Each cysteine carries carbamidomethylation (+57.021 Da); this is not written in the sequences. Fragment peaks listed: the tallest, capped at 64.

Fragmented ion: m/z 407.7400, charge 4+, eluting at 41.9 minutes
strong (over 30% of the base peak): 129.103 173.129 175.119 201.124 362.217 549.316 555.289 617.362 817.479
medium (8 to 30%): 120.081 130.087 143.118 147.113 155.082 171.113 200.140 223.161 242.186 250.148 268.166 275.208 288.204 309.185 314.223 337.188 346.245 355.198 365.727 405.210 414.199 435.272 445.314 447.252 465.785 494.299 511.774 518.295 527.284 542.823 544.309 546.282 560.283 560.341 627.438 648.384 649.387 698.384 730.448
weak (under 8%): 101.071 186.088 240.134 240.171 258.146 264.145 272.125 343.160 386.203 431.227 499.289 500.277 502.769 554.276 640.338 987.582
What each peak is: 147.113 [y1 +K], 275.208 [y2 +K], 346.245 [y3 +A], 445.314 [y4 +V], 223.161 [y4²⁺], 560.341 [y5 +D], 617.362 [y6 +G], 309.185 [y6²⁺], 730.448 [y7 +I], 365.727 [y7²⁺], 817.479 [y8 +S], 465.785 [y9²⁺ +I], 987.582 [y10 +G], 494.299 [y10²⁺], 542.823 [y11²⁺ +P], 362.217 [y11³⁺], 242.186 [b2 +IK], 544.309 [b5 +STN], 698.384 [b7 +PG], 129.103 [y1-H2O], 130.087 [y1-NH3], 527.284 [b5-NH3], 264.145 [b5-NH3²⁺], 240.134 [internal-GIS-H2O], 258.146 [internal-GIS], 268.166 [internal-PGI], 272.125 [internal-GDV], 343.160 [internal-GDVA], 355.198 [internal-PGIS], 431.227 [internal-KSTN]
First choice: IKSTNPGISIGDVAKK [0.99]
Modified residues: none
Elemental formula: C71H126N20O23
Calculated mass: 1626.9305 Da
Error: +0.3 ppm
Protein: High mobility group protein B3 (HMGB3, O15347)
Neutral mass: 1626.931 Da

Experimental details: In terms of species, the sample is from Homo sapiens. Sample details: strain: K562; material: cytoplasmic fraction; extract: total protein; method: nanoLC-MS/MS Q Exactive Plus, data-dependent. Enzyme used for proteolysis: trypsin. Dissociation method: HCD.